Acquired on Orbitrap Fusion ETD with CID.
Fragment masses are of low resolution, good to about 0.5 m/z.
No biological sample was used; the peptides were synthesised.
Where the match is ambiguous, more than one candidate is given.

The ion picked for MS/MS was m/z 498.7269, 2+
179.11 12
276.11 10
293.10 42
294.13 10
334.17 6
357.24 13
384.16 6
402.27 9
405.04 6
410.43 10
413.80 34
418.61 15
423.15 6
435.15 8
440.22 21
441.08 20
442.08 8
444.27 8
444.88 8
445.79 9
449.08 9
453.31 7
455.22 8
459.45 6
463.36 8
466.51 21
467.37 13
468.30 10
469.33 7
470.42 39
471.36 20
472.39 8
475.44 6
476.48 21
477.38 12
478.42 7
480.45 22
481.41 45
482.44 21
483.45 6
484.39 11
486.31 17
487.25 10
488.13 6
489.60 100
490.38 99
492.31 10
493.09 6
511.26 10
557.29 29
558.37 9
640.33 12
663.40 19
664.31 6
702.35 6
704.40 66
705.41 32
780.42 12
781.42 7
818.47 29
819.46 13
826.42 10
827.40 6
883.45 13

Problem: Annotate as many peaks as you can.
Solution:
179.11 → y1 +C[+57.0215]
293.10 → y2 +N
440.22 → y3 +F
511.26 → y4 +A
640.33 → y5 +E
357.24 → b3 +KVE
486.31 → b4 +E
557.29 → b5 +A
704.40 → b6 +F
818.47 → b7 +N
276.11 → y2-NH3
423.15 → y3-NH3
489.60 → prec-H2O 2+
558.37 → b5 M+1
705.41 → b6 M+1
819.46 → b7 M+1

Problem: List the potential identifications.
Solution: KVEEAFNC[+57.0215] - 99%